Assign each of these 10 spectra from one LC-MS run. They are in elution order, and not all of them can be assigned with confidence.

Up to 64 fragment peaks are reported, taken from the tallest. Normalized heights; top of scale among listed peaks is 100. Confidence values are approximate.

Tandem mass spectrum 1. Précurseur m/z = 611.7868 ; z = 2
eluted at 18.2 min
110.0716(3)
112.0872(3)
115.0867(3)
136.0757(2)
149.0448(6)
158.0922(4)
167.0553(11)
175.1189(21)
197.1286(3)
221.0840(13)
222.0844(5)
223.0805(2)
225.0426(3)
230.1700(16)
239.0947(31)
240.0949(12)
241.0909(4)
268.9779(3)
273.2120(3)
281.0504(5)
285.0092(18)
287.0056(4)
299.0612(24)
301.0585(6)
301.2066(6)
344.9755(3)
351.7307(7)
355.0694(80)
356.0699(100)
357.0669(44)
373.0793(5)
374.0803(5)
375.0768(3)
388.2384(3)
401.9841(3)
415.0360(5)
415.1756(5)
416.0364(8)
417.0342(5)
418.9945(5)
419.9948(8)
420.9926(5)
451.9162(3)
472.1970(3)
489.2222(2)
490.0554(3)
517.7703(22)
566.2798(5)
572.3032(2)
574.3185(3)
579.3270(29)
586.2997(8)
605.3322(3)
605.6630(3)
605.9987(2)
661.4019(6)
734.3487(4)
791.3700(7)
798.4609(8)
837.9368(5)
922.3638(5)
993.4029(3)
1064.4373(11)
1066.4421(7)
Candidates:
- (+229.16)-ASWC(+57.02)GPC(+57.02)R: 80%
- none of these: 20%
Precursor neutral mass: 1221.559 Da
Identified fragments:
| m/z | ion |
|---|---|
| 112.0872 | R-NH3 immonium |
| 158.0922 | y1-NH3 |
| 175.1189 | y1 |
| 230.1700 | cleaved tag |
| 273.2120 | a1 |
| 301.2066 | b1 |
| 388.2384 | b2 |
| 415.1756 | y3-NH3 |
| 472.1970 | y4-NH3 |
| 489.2222 | y4 |
| 574.3185 | b3 |
| 734.3487 | b4 |
| 791.3700 | b5 |
| 922.3638 | y7 |

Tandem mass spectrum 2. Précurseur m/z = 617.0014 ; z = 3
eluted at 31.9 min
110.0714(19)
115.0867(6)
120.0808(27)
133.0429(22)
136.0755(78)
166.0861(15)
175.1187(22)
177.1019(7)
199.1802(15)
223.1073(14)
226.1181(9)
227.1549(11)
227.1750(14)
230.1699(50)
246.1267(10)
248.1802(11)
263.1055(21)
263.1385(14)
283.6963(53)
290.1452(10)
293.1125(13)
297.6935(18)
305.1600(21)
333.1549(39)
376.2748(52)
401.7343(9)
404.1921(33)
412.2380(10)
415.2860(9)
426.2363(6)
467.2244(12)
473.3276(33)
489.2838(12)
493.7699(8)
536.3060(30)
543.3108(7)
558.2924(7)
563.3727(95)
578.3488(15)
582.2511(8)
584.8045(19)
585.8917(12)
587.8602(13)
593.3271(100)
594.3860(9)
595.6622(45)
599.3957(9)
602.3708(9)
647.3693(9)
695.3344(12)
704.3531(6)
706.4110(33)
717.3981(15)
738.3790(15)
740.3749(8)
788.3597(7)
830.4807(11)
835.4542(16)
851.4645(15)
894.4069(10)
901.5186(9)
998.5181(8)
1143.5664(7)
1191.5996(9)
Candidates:
- K(+229.16)GYC(+57.02)LYELGC(+57.02)K(+229.16): 80%
- (+229.16)-KGYC(+57.02)LYELGC(+57.02)K(+229.16): 5%
From protein: cytochrome-c3 hydrogenase (DQK91_07030, A0A6P1ZIM3)
Precursor neutral mass: 1847.982 Da
Identified fragments, taking the likeliest candidate:
| m/z | ion |
|---|---|
| 133.0429 | C(cam) immonium |
| 136.0755 | Y immonium |
| 230.1699 | cleaved tag |
| 376.2748 | y1 |
| 415.2860 | b2 |
| 426.2363 | b5++ |
| 536.3060 | y2 |
| 578.3488 | b3 |
| 593.3271 | y3 |
| 706.4110 | y4 |
| 738.3790 | b4 |
| 835.4542 | y5 |
| 851.4645 | b5 |
| 998.5181 | y6 |
| 1143.5664 | b7 |

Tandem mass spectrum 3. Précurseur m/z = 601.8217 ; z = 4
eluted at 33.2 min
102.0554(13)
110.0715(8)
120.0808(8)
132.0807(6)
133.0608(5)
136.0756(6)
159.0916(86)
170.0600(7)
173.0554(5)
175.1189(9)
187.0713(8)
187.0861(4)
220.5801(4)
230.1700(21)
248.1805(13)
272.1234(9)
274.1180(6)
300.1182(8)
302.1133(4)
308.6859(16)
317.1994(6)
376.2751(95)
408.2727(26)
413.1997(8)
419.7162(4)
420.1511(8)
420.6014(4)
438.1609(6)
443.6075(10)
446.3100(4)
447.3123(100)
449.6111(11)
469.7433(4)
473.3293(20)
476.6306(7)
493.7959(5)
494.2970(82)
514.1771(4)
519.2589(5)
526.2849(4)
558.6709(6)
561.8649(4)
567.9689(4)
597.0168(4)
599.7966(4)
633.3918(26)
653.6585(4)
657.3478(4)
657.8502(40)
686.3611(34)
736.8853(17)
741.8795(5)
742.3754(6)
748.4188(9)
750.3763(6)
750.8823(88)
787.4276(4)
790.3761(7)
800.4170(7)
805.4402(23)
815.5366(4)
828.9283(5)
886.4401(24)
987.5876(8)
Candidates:
- (+229.16)-K(+229.16)IDGDPDDGEVGDWAK(+229.16): 99%
From protein: Flavodoxin (DQK91_10335, A0A6P1ZH82)
Precursor neutral mass: 2403.258 Da
Specificity: one end was not made by the enzyme
Identified fragments:
| m/z | ion |
|---|---|
| 102.0554 | E immonium |
| 159.0916 | W immonium |
| 173.0554 | int. DG |
| 187.0713 | int. GE |
| 230.1700 | cleaved tag |
| 272.1234 | int. VGD |
| 274.1180 | int. DW-CO |
| 302.1133 | int. DW |
| 308.6859 | y3-NH3++ |
| 317.1994 | y3++ |
| 376.2751 | y1 |
| 408.2727 | b3++ |
| 447.3123 | y2 |
| 494.2970 | b5++ |
| 514.1771 | int. PDDGE |
| 633.3918 | y3 |
| 657.8502 | b8++ |
| 686.3611 | b9++ |
| 741.8795 | b10-H2O++ |
| 742.3754 | b10-NH3++ |
| 748.4188 | y4 |
| 750.8823 | b10++ |
| 787.4276 | y5-H2O |
| 800.4170 | b11++ |
| 805.4402 | y5 |
| 815.5366 | b3 |
| 828.9283 | b12++ |
| 886.4401 | b13++ |
| 987.5876 | b5 |

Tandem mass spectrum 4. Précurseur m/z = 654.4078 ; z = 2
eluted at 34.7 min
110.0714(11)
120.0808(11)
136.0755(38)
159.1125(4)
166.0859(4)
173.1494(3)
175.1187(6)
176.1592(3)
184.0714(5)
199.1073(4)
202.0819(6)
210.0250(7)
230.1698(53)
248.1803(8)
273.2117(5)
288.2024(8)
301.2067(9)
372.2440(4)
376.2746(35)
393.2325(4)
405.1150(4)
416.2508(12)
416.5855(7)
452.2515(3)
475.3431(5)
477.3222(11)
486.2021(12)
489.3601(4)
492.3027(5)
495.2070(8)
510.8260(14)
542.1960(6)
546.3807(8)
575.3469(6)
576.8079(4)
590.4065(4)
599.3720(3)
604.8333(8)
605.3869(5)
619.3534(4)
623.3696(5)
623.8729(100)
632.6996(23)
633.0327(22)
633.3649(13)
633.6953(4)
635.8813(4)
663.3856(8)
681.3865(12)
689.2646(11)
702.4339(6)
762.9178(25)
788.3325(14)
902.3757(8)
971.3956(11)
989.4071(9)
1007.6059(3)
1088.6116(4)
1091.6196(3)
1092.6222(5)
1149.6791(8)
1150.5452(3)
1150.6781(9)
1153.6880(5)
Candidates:
- (+229.16)-AAGGLYGLK(+229.16): 75%
- none of these: 25%
Precursor neutral mass: 1306.801 Da
Identified fragments:
| m/z | ion |
|---|---|
| 136.0755 | Y immonium |
| 230.1698 | cleaved tag |
| 273.2117 | a1 |
| 301.2067 | b1 |
| 372.2440 | b2 |
| 376.2746 | y1 |
| 489.3601 | y2 |
| 546.3807 | y3 |
| 599.3720 | b5 |
| 1007.6059 | y8 |

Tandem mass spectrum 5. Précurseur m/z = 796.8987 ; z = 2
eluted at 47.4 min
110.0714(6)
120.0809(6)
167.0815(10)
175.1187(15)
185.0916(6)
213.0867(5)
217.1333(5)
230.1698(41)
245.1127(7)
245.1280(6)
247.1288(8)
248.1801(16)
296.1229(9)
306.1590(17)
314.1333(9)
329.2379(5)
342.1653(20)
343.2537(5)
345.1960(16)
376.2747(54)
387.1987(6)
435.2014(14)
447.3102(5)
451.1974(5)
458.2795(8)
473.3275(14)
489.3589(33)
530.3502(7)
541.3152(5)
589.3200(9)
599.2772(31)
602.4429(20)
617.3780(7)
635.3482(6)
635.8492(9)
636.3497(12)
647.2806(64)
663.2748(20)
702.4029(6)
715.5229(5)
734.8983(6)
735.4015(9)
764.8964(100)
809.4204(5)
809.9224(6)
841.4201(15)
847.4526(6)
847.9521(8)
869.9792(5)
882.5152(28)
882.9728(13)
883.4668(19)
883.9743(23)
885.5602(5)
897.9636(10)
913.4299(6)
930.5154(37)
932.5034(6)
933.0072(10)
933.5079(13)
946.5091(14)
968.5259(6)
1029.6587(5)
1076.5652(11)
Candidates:
- (+229.16)-DLM(+15.99)ILDPDEMR: 30%
- (+229.16)-DLMILDPDEM(+15.99)R: 30%
- (+229.16)-DLMILDP(+15.99)DEMR: 15%
- none of these: 25%
Precursor neutral mass: 1591.783 Da
Identified fragments, taking the likeliest candidate:
| m/z | ion |
|---|---|
| 175.1187 | y1 |
| 230.1698 | cleaved tag |
| 306.1590 | y2 |
| 345.1960 | b1 |
| 435.2014 | y3 |
| 458.2795 | b2 |
| 541.3152 | b3-CH4SO |
| 647.2806 | y5 |
| 764.8964 | p-CH4SO++ |
| 882.5152 | b6-CH4SO |
| 946.5091 | b6 |

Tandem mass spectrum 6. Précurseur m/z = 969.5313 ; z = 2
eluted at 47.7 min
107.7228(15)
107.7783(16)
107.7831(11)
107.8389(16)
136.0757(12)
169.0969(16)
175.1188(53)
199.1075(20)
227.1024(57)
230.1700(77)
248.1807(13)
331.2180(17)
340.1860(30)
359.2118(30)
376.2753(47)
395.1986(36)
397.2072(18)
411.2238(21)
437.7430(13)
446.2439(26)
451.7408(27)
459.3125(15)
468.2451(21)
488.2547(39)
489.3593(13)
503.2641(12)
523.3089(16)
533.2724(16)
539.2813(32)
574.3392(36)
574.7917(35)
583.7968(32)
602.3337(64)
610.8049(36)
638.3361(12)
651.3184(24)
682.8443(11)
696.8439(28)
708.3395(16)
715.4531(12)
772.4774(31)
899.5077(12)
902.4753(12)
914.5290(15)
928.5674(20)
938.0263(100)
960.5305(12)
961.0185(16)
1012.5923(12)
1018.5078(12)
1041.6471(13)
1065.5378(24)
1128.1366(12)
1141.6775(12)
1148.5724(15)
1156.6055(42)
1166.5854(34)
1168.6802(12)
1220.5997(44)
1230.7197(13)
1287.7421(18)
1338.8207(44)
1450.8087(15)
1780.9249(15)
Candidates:
- (+229.16)-EEYGPNVYVTAVLVR: 85%
- none of these: 15%
Precursor neutral mass: 1937.048 Da
Identified fragments:
| m/z | ion |
|---|---|
| 136.0757 | Y immonium |
| 175.1188 | y1 |
| 230.1700 | cleaved tag |
| 331.2180 | a1 |
| 359.2118 | b1 |
| 488.2547 | b2 |
| 651.3184 | b3 |
| 708.3395 | b4 |
| 960.5305 | p-H2O++ |
| 961.0185 | p-NH3++ |
| 1018.5078 | b7 |
| 1230.7197 | y11 |
| 1287.7421 | y12 |
| 1450.8087 | y13 |

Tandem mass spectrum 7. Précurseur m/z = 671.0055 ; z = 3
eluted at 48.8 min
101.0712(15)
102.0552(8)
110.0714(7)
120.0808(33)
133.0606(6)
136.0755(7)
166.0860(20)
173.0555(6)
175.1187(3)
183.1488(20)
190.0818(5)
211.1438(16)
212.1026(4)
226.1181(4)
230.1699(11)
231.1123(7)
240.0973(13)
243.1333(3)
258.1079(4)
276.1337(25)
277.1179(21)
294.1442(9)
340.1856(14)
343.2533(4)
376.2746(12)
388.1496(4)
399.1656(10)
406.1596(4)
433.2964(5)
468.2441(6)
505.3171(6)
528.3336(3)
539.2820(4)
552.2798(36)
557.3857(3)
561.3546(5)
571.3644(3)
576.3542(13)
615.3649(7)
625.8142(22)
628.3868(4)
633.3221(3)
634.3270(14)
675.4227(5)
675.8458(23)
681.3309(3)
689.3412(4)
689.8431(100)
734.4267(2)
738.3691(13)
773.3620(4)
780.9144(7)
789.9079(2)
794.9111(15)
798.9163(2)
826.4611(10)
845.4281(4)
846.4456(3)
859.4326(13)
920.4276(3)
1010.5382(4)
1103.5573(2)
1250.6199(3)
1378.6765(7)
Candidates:
- (+229.16)-MLRPTC(+57.02)DFQPLEQF: 99%
Precursor neutral mass: 2009.995 Da
Specificity: one end was not made by the enzyme
Identified fragments:
| m/z | ion |
|---|---|
| 101.0712 | Q immonium |
| 102.0552 | E immonium |
| 120.0808 | F immonium |
| 166.0860 | y1 |
| 183.1488 | int. PL-CO |
| 211.1438 | int. PL |
| 226.1181 | int. QP |
| 230.1699 | cleaved tag |
| 240.0973 | int. EQ-H2O |
| 243.1333 | int. LE |
| 258.1079 | int. EQ |
| 276.1337 | y2-H2O |
| 277.1179 | y2-NH3 |
| 294.1442 | y2 |
| 340.1856 | int. PLE |
| 406.1596 | y3-NH3 |
| 468.2441 | int. QPLE |
| 552.2798 | b7++ |
| 625.8142 | b8++ |
| 633.3221 | y5 |
| 681.3309 | b9-NH3++ |
| 689.8431 | b9++ |
| 738.3691 | b10++ |
| 794.9111 | b11++ |
| 859.4326 | b12++ |
| 1103.5573 | b7 |
| 1250.6199 | b8 |
| 1378.6765 | b9 |

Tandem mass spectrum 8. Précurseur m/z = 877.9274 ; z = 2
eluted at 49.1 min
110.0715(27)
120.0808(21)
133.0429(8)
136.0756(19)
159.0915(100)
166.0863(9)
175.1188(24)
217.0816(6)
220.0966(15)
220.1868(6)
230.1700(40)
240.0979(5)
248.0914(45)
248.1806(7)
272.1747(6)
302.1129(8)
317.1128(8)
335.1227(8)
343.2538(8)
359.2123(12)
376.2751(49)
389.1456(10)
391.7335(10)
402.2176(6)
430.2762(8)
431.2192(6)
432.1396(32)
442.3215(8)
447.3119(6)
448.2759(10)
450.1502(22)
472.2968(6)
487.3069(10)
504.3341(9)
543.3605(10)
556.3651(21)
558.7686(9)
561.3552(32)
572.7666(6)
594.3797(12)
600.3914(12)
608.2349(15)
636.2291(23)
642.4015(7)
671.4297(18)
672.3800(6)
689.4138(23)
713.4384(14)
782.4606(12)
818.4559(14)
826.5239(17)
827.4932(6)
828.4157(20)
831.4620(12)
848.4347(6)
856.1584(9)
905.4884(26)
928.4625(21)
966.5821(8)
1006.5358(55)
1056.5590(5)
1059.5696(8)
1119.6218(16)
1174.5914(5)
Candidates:
- (+229.16)-TGVLAC(+57.02)LDDSEQAF: 85%
- none of these: 15%
From protein: Universal stress protein (DQK91_17600, A0A6P1ZC84)
Precursor neutral mass: 1753.840 Da
Specificity: one end was not made by the enzyme
Identified fragments:
| m/z | ion |
|---|---|
| 120.0808 | F immonium |
| 133.0429 | C(cam) immonium |
| 166.0863 | y1 |
| 230.1700 | cleaved tag |
| 487.3069 | b3 |
| 600.3914 | b4 |
| 671.4297 | b5 |
| 831.4620 | b6 |
| 1059.5696 | b8 |
| 1174.5914 | b9 |

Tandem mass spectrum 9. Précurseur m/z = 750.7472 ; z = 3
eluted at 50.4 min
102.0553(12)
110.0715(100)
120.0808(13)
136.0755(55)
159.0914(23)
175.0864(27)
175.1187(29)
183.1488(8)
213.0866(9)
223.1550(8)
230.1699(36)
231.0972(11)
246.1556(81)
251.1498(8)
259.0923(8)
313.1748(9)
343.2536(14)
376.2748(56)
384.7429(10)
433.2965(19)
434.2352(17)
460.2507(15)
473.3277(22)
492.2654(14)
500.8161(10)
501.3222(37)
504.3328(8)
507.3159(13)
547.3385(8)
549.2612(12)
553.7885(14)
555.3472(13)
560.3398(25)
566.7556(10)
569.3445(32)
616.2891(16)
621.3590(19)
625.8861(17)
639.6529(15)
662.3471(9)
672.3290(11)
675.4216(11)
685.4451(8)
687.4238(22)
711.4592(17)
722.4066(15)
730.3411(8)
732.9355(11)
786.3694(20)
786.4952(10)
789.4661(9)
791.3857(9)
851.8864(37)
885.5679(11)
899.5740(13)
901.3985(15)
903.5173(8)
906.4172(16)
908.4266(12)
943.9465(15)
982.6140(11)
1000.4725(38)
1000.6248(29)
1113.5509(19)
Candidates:
- (+229.16)-IGALTTLTHIVDNPDVN(+0.98)AR: 98%
From protein: Xanthine dehydrogenase family protein subunit M (DQK91_14280, A0A6P1ZIL5)
Precursor neutral mass: 2249.220 Da
Identified fragments:
| m/z | ion |
|---|---|
| 110.0715 | H immonium |
| 175.1187 | y1 |
| 213.0866 | int. PD |
| 223.1550 | int. HI-CO |
| 230.1699 | cleaved tag |
| 246.1556 | y2 |
| 251.1498 | int. HI |
| 343.2536 | b1 |
| 460.2507 | y4 |
| 560.3398 | b9-H2O++ |
| 569.3445 | b9++ |
| 625.8861 | b10++ |
| 672.3290 | y6 |
| 675.4216 | b11++ |
| 685.4451 | b5 |
| 732.9355 | b12++ |
| 786.3694 | y7 |
| 786.4952 | b6 |
| 899.5740 | b7 |
| 901.3985 | y8 |
| 982.6140 | b8-H2O |
| 1000.4725 | y9 |
| 1000.6248 | b8 |
| 1113.5509 | y10 |

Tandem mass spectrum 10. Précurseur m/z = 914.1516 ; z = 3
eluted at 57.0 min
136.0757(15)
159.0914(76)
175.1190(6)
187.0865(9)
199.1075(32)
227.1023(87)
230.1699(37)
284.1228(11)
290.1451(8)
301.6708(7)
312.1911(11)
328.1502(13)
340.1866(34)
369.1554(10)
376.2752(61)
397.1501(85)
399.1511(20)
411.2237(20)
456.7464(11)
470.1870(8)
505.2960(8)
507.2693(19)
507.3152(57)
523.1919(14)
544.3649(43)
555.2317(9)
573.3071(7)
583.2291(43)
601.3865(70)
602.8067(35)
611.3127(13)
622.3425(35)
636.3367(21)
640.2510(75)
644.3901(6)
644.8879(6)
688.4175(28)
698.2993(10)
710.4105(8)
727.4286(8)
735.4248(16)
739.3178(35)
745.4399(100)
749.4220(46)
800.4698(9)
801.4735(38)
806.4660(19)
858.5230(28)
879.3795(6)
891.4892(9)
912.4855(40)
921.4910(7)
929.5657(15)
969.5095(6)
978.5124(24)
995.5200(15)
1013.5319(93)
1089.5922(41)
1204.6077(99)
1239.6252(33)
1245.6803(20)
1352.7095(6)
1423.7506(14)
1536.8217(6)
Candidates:
- (+229.16)-FQMIYTPEIALPEGDALDMK(+229.16): 99%
From protein: DUF4198 domain-containing protein (DQK91_18590, A0A6P1ZCS2)
Precursor neutral mass: 2739.433 Da
Specificity: one end was not made by the enzyme
Identified fragments:
| m/z | ion |
|---|---|
| 136.0757 | Y immonium |
| 230.1699 | cleaved tag |
| 284.1228 | int. PEG |
| 328.1502 | int. TPE |
| 340.1866 | int. PEI |
| 376.2752 | y1 |
| 399.1511 | int. PEGD |
| 411.2237 | int. PEIA |
| 470.1870 | int. PEGDA |
| 505.2960 | b2 |
| 507.3152 | y2 |
| 602.8067 | y9++ |
| 622.3425 | y3 |
| 636.3367 | b3 |
| 735.4248 | y4 |
| 749.4220 | b4 |
| 806.4660 | y5 |
| 912.4855 | b5 |
| 921.4910 | y6 |
| 978.5124 | y7 |
| 995.5200 | b6-H2O |
| 1013.5319 | b6 |
| 1204.6077 | y9 |
| 1239.6252 | b8 |
| 1352.7095 | b9 |
| 1423.7506 | b10 |
| 1536.8217 | b11 |

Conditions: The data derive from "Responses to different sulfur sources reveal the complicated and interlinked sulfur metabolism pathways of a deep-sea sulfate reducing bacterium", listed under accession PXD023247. The sample derives from Oceanidesulfovibrio marinus. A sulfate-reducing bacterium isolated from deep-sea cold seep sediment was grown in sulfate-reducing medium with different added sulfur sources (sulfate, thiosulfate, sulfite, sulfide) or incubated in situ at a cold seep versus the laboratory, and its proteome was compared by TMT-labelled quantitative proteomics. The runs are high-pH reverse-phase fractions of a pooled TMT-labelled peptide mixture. Experimental condition: run type: fraction series; strain: CS1; material: cells. Proteolysis was carried out with trypsin. The instrument in this experiment was Q Exactive Plus; ions were fragmented by HCD.